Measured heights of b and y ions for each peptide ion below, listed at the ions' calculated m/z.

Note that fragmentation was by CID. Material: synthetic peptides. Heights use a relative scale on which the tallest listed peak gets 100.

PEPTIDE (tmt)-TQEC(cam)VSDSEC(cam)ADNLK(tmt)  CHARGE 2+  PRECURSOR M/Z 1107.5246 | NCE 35
1. (1049.4771, 100) b(7)
2. (1165.5720, 77) y(8)
3. (603.4027, 53) y(3)
4. (1611.6464, 42) b(12)
5. (1367.6310, 28) y(10)
6. (748.3497, 22) b(4)
7. (376.2757, 18) y(1)
8. (847.4181, 18) b(5)
9. (949.4974, 17) y(6)
10. (1078.5400, 15) y(7)
11. (588.3190, 13) b(3)
12. (1265.5518, 12) b(9)
13. (934.4501, 10) b(6)
14. (1280.5990, 10) y(9)
15. (1466.6995, 10) y(11)
16. (1626.7301, 8) y(12)
17. (1838.7734, 8) b(14)
18. (489.3598, 7) y(2)
19. (789.4668, 7) y(5)
20. (1725.6893, 7) b(13)
21. (718.4297, 5) y(4)
22. (1136.5092, 5) b(8)
23. (1496.6195, 5) b(11)
24. (331.2179, 3) b(1)
25. (459.2765, 3) b(2)
26. (878.3900, 3) y(13)^2
27. (942.4193, 3) y(14)^2
28. (1425.5824, 3) b(10)
29. (1755.7727, 3) y(13)
30. (1883.8313, 3) y(14)
31. (813.8687, 2) y(12)^2

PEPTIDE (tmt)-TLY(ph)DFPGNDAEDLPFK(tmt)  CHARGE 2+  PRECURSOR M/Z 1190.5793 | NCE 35
1. (733.4810, 100) y(4)
2. (802.3586, 78) b(4)
3. (620.3969, 76) y(3)
4. (1578.8002, 67) y(12)
5. (1048.5876, 61) y(7)
6. (1431.7317, 49) y(11)
7. (1647.6777, 44) b(12)
8. (1163.6146, 41) y(8)
9. (949.4269, 40) b(5)
10. (1332.5710, 37) b(9)
11. (1760.7617, 31) b(13)
12. (848.5079, 24) y(5)
13. (1046.4797, 22) b(6)
14. (1334.6790, 22) y(10)
15. (376.2757, 20) y(1)
16. (1103.5012, 18) b(7)
17. (977.5505, 17) y(6)
18. (1025.4740, 17) y(15)^2
19. (1532.6508, 15) b(11)
20. (968.9320, 11) y(14)^2
21. (1277.6575, 10) y(9)
22. (687.3316, 9) b(3)
23. (789.9037, 9) y(12)^2
24. (1217.5441, 9) b(8)
25. (523.3442, 8) y(2)
26. (847.4172, 7) y(13)^2
27. (1403.6082, 7) b(10)
28. (1693.8270, 7) y(13)
29. (444.3019, 6) b(2)
30. (716.3695, 5) y(11)^2
31. (639.3324, 4) y(9)^2
32. (667.8431, 4) y(10)^2
33. (1936.8567, 3) y(14)
34. (1857.8146, 2) b(14)

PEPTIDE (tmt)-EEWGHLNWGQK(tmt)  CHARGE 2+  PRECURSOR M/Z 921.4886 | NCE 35
1. (861.4780, 100) y(5)
2. (376.2757, 92) y(1)
3. (868.4151, 86) b(5)
4. (974.5621, 76) y(6)
5. (747.4351, 70) y(4)
6. (561.3558, 68) y(3)
7. (1168.6425, 65) y(8)
8. (731.3562, 64) b(4)
9. (488.2554, 59) b(2)
10. (1095.5421, 53) b(7)
11. (981.4991, 50) b(6)
12. (1354.7218, 49) y(9)
13. (674.3347, 38) b(3)
14. (1111.6210, 37) y(7)
15. (1466.7014, 34) b(10)
16. (1281.6213, 27) b(8)
17. (359.2128, 23) b(1)
18. (1483.7644, 20) y(10)
19. (733.8544, 19) b(10)^2
20. (504.3343, 14) y(2)
21. (1338.6428, 13) b(9)
22. (742.3858, 12) y(10)^2
23. (491.2532, 8) b(6)^2
24. (487.7847, 6) y(6)^2
25. (548.2747, 6) b(7)^2
26. (669.8251, 5) b(9)^2
27. (677.8645, 5) y(9)^2
28. (556.3141, 3) y(7)^2
29. (584.8249, 3) y(8)^2
30. (431.2426, 2) y(5)^2
31. (641.3143, 2) b(8)^2
32. (434.7112, 1) b(5)^2

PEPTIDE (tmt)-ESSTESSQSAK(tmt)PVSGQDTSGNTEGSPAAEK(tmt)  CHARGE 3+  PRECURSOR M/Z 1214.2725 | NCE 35
1. (1082.5421, 100) b(17)^2
2. (888.4988, 62) y(7)
3. (1439.7252, 60) y(25)^2
4. (1376.6855, 58) y(12)
5. (1580.8168, 54) b(11)
6. (1477.7332, 41) y(13)
7. (790.9120, 37) b(11)^2
8. (1449.1860, 36) b(25)^2
9. (744.4453, 32) y(5)
10. (1633.2709, 29) b(29)^2
11. (1152.5219, 27) b(9)
12. (888.9727, 26) b(13)^2
13. (1262.1141, 26) b(21)^2
14. (1288.6638, 22) y(22)^2
15. (763.3671, 21) b(5)
16. (1176.5820, 19) b(19)^2
17. (1289.6534, 18) y(11)
18. (932.9398, 15) y(17)^2
19. (1118.5891, 15) y(9)
20. (1031.0004, 14) y(19)^2
21. (1405.6700, 14) b(24)^2
22. (1568.7495, 14) b(28)^2
23. (850.3992, 13) b(6)
24. (1533.2310, 13) b(27)^2
25. (576.3555, 10) y(3)
26. (1017.5414, 10) y(8)
27. (1641.8024, 10) y(29)^2
28. (533.2769, 9) b(3)
29. (831.4774, 9) y(6)
30. (1065.4897, 9) b(8)
31. (1133.0659, 9) b(18)^2
32. (1554.7703, 9) y(27)^2
33. (1777.8402, 9) y(16)
34. (376.2757, 6) y(1)
35. (1352.6931, 6) y(23)^2
36. (1592.7601, 6) y(14)
37. (1864.8722, 6) y(17)
38. (505.3183, 5) y(2)
39. (634.3245, 5) b(4)
40. (937.4312, 5) b(7)
41. (1025.0287, 5) b(16)^2
42. (1232.6320, 5) y(10)
43. (647.3926, 4) y(4)
44. (1396.2091, 4) y(24)^2
45. (1598.2863, 4) y(28)^2
46. (1776.9380, 4) b(13)
47. (372.7263, 3) y(5)^2
48. (960.9994, 3) b(15)^2
49. (1245.1478, 3) y(21)^2
50. (1312.6381, 3) b(22)^2
51. (1720.8187, 3) y(15)
52. (1963.9406, 3) y(18)
53. (444.7531, 1) y(7)^2
54. (446.2448, 1) b(2)
55. (739.3702, 1) y(13)^2
56. (839.4384, 1) b(12)^2
57. (1223.5590, 1) b(10)
58. (1677.8695, 1) b(12)

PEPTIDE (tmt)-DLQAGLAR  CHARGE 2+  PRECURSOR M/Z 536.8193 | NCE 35
1. (728.4413, 100) y(7)
2. (345.1971, 79) b(1)
3. (898.5195, 73) b(7)
4. (714.3984, 66) b(5)
5. (827.4824, 61) b(6)
6. (175.1190, 38) y(1)
7. (458.2812, 31) b(2)
8. (586.3398, 31) b(3)
9. (615.3573, 30) y(6)
10. (657.3769, 18) b(4)
11. (487.2987, 16) y(5)
12. (416.2616, 8) y(4)
13. (246.1561, 3) y(2)
14. (359.2401, 2) y(3)

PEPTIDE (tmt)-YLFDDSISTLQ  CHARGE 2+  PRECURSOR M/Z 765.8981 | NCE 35
1. (1083.5560, 100) b(7)
2. (1170.5880, 33) b(8)
3. (1271.6357, 25) b(9)
4. (653.3860, 17) b(3)
5. (506.3176, 8) b(2)
6. (883.4399, 8) b(5)
7. (970.4719, 8) b(6)
8. (1384.7197, 8) b(10)

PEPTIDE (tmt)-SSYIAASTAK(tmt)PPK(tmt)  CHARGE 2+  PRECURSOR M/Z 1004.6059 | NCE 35
1. (1438.8306, 100) b(10)
2. (570.3813, 87) y(3)
3. (376.2757, 40) y(1)
4. (927.6392, 28) y(4)
5. (751.4188, 26) b(5)
6. (680.3817, 23) b(4)
7. (822.4559, 21) b(6)
8. (719.9189, 17) b(10)^2
9. (1186.7560, 17) y(7)
10. (1328.8302, 17) y(9)
11. (567.2976, 15) b(3)
12. (1257.7931, 14) y(8)
13. (473.3285, 13) y(2)
14. (909.4879, 11) b(7)
15. (1099.7240, 11) y(6)
16. (1081.5728, 8) b(9)
17. (1441.9143, 6) y(10)
18. (404.2343, 5) b(2)
19. (664.9188, 3) y(9)^2
20. (802.9924, 3) y(11)^2
21. (846.5084, 3) y(12)^2
22. (317.2022, 2) b(1)
23. (593.8817, 2) y(7)^2
24. (629.4002, 2) y(8)^2
25. (721.4608, 2) y(10)^2
26. (768.4453, 2) b(11)^2
27. (1010.5356, 2) b(8)
28. (1535.8834, 1) b(11)
29. (1604.9775, 1) y(11)
30. (1692.0096, 1) y(12)

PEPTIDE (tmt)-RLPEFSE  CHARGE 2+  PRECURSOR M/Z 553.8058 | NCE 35
1. (363.2290, 100) b(4)^2
2. (480.2792, 96) b(6)^2
3. (235.0925, 38) y(2)
4. (386.2713, 34) b(1)
5. (436.7632, 33) b(5)^2
6. (608.2562, 31) y(5)
7. (725.4507, 24) b(4)
8. (872.5192, 21) b(5)
9. (499.3554, 20) b(2)
10. (721.3403, 12) y(6)
11. (382.1609, 9) y(3)
12. (959.5512, 6) b(6)
13. (511.2035, 4) y(4)
14. (596.4081, 2) b(3)

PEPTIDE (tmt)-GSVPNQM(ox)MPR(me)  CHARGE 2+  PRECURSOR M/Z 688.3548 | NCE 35
1. (473.2921, 100) b(3)
2. (903.4175, 98) y(7)
3. (374.2237, 40) b(2)
4. (1090.5222, 35) b(8)
5. (287.1917, 17) b(1)
6. (1002.4860, 13) y(8)
7. (346.6646, 11) y(5)^2
8. (812.4464, 11) b(6)
9. (959.4818, 11) b(7)
10. (1089.5179, 10) y(9)
11. (286.1874, 9) y(2)
12. (417.2278, 7) y(3)
13. (1187.5751, 6) b(9)
14. (570.3448, 5) b(4)
15. (564.2632, 4) y(4)
16. (806.3647, 3) y(6)
17. (452.2124, 2) y(7)^2
18. (501.7466, 2) y(8)^2

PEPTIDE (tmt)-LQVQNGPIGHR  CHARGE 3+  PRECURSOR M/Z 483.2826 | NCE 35
1. (471.3128, 100) b(2)
2. (579.3362, 53) y(5)
3. (570.3813, 48) b(3)
4. (750.4006, 47) y(7)
5. (636.3576, 41) y(6)
6. (369.1993, 38) y(3)
7. (290.1717, 28) y(5)^2
8. (375.7039, 26) y(7)^2
9. (698.4398, 26) b(4)
10. (637.3644, 25) b(10)^2
11. (318.6824, 22) y(6)^2
12. (869.5042, 13) b(6)
13. (812.4828, 11) b(5)
14. (175.1190, 9) y(1)
15. (439.7332, 8) y(8)^2
16. (312.1779, 6) y(2)
17. (343.2543, 6) b(1)
18. (553.2967, 5) y(10)^2
19. (878.4591, 3) y(8)
20. (185.1033, 2) y(3)^2
21. (156.5926, 1) y(2)^2
22. (489.2674, 1) y(9)^2